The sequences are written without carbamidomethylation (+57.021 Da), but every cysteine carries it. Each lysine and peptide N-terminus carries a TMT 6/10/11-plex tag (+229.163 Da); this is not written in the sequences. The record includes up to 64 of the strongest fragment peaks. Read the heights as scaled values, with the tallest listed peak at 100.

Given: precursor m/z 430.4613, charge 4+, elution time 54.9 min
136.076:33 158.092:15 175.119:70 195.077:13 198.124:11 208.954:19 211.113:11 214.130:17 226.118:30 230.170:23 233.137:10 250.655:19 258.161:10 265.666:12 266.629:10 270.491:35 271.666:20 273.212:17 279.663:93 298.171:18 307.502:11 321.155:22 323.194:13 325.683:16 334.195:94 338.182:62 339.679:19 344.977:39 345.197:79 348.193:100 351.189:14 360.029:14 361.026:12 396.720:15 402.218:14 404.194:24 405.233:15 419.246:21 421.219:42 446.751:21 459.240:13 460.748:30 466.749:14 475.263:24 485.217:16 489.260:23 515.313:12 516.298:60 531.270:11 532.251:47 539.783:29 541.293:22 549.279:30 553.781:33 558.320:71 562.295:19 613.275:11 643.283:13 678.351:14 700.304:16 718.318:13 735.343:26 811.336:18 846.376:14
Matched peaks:
175.12	y1+
338.18	y2+
485.22	y3+
613.28	y4+
345.20	b1+
402.22	b2+
558.32	b3+
279.66	b3++
348.19	b4++
396.72	b5++
460.75	b6++
307.50	b6+++
489.26	b7++
553.78	b8++
158.09	y1-NH3+
321.16	y2-NH3+
421.22	y3-CH4SO+
549.28	y4-CH4SO+
735.34	y6-CH4SO+
541.29	b3-NH3+
678.35	b4-NH3+
339.68	b4-NH3++
198.12	int PQ-CO
214.13	int GR
226.12	int PQ
351.19	int GRH
136.08	imm(Y)
230.17	tag ion
Possible sequences:
1) DGRHPQGEQM[+15.9949]YR | very high
Chemical formula: C68[13C]4H112N23[15N]O23S
Precursor error: +0.2 ppm
Cleavages seen: 11 of 11
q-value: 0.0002
Protein: Plectin (PLEC, Q15149)
Location: 598-609
Order not shown by the fragments: none

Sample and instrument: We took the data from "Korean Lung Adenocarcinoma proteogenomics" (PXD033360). The sample was prepared from Homo sapiens. Sample conditions: material: lung tissue; clinical group: never-smoker lung adenocarcinoma without EGFR or ALK alteration; extract: tryptic peptides, high-pH reversed-phase fraction, global proteome; fraction: 19. The protease used was trypsin. Fragment spectra were generated by HCD and measured on Q Exactive.